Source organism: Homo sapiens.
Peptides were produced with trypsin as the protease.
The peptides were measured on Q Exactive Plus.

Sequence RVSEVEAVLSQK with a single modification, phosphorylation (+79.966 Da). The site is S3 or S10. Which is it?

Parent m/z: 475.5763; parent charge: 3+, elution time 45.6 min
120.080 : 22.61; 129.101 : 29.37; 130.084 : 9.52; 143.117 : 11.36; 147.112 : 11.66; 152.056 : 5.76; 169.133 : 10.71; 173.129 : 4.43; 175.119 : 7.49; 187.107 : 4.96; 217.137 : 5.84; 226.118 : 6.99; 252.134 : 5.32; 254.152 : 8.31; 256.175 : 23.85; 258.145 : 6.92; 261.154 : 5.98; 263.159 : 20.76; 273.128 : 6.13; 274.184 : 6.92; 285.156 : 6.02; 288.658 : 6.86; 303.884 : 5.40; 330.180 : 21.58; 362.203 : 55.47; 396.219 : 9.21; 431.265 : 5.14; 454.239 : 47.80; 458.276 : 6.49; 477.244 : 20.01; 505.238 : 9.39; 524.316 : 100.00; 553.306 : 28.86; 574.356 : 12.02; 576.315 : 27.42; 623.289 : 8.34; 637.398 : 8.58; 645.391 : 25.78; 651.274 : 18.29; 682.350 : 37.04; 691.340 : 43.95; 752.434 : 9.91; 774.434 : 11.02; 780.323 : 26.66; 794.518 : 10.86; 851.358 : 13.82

The site is S3, that is, RVS[Phospho]EVEAVLSQK. The ion evidence from y3 at 362.203, y6 at 645.391 and b6 at 780.323 matches a modified S3 and not a modification on S10.

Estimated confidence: 99%
Annotated peaks: 147.112 (y1); 362.203 (y3); 574.356 (y5); 645.391 (y6); 774.434 (y7); 256.175 (b2); 651.274 (b5); 780.323 (b6); 851.358 (b7); 129.101 (y1-H2O); 130.084 (y1-NH3); 258.145 (y2-NH3); 120.080 (b2-NH3 2+); 454.239 (b4-H3PO4); 553.306 (b5-H3PO4); 682.350 (b6-H3PO4); 623.289 (a5)